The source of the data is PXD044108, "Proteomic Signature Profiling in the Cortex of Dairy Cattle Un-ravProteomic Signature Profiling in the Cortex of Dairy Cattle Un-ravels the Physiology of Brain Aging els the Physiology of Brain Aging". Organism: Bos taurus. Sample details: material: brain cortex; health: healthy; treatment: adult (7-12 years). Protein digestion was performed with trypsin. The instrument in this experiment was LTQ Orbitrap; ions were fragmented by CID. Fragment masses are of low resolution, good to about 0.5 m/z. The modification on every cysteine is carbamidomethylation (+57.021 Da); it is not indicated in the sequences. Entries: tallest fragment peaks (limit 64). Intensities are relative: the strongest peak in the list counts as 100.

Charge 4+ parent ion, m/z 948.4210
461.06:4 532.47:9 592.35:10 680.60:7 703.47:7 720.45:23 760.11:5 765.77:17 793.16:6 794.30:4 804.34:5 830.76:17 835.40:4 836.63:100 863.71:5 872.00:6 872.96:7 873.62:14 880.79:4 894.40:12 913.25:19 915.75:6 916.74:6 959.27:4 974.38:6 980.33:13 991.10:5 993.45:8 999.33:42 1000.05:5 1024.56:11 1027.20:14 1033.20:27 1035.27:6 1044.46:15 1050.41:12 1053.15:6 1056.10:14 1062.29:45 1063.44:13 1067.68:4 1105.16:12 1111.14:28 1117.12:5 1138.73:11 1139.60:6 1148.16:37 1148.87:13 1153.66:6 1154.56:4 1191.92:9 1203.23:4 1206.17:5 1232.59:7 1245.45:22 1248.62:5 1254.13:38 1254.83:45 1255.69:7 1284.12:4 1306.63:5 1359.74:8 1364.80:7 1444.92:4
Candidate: MSLEFSTGDSTQPN[Deamidated]GGLSHTGTPKPAGAPMDQPCCR (good, 90%)
Mods: deamidation on N14 | Chemical formula: C155H244N46O57S4 | Monoisotopic mass: 3789.6491 Da | Precursor mass error: +1.5 ppm | Intensity explained: 52% | Cleavages seen: 12 of 35 | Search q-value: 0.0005 | Protein match: SH3 domain containing GRB2 like 2, endophilin A1 (SH3GL2, Q08DX1) | Protein's organism: Bos taurus | Stretches of unproven order: M1-S2, L3-E4, G8-Q12, P13-N14, G15-S18, H19-T20, G21-A28, P29-D31, P33-R36
Explained peaks:
  461.06 b4
  532.47 y8++
  592.35 y4
  720.45 y5
  765.77 y22+++
  836.63 y24+++
  872.00 y16++
  980.33 y28+++ or b30-H2O+++
  991.10 y18++
  999.33 y29+++
  1033.20 y30+++
  1044.46 b21-H2O++
  1062.29 y31+++
  1148.16 y22++
  1191.92 y34+++
  1245.45 y11-NH3 or y24-H2O++
  1254.13 y24++
  1359.74 y12 or y26-H2O++